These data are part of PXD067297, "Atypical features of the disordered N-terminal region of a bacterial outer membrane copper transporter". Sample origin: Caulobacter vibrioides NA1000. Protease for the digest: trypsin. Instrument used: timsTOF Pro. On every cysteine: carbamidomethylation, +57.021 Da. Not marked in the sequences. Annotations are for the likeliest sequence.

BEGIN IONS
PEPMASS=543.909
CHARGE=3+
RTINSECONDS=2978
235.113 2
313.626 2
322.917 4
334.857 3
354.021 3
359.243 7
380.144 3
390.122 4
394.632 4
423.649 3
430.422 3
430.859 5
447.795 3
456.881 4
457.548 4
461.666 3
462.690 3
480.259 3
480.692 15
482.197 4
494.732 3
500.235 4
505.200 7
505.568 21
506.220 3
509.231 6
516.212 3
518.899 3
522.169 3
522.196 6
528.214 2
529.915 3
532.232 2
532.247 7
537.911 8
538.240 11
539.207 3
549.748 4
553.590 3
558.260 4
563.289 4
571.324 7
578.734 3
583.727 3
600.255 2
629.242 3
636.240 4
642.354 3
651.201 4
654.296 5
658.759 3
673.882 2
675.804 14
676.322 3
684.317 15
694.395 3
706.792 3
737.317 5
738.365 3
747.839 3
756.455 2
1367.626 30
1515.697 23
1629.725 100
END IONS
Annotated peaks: none
Proposed sequence: no peptide assigned